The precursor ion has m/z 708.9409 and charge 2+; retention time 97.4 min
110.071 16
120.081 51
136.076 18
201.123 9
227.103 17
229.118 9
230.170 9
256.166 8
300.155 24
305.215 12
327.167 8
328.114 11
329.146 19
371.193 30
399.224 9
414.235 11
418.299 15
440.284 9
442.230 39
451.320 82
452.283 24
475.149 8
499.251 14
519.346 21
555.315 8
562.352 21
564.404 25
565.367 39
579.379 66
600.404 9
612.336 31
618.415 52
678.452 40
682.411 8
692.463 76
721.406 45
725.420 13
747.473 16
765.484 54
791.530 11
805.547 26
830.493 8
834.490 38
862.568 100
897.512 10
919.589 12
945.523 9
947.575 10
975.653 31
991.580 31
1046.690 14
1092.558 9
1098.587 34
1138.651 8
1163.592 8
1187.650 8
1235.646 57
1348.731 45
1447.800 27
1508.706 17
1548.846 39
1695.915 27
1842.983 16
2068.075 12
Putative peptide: DAIAALGLLQK[+304.2071], probability 99%
Modifications: a TMTpro tag on K11 | Chemical formula: C58[13C]7H114N14[15N]2O18 | Backbone bonds with an ion: 8 of 10 | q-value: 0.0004 | Organism: Rattus norvegicus | Order not shown by the fragments: D1-I3
Identified fragments: 256.166 [internal-AIA]; 300.155 [b3]; 305.215 [whole tag]; 371.193 [b4]; 414.235 [a5]; 442.230 [b5]; 451.320 [y1]; 555.315 [b6]; 562.352 [y2-NH3]; 579.379 [y2]; 612.336 [b7]; 692.463 [y3]; 725.420 [b8]; 805.547 [y4]; 862.568 [y5]; 975.653 [y6]; 1046.690 [y7]

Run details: Sample: Rattus norvegicus. Experimental condition: material: hippocampus; time: young adult (8 weeks old at start); tmt mix: ethanol gavage and water gavage rats; fraction: 7. Digest: trypsin. Source instrument: Q Exactive HF.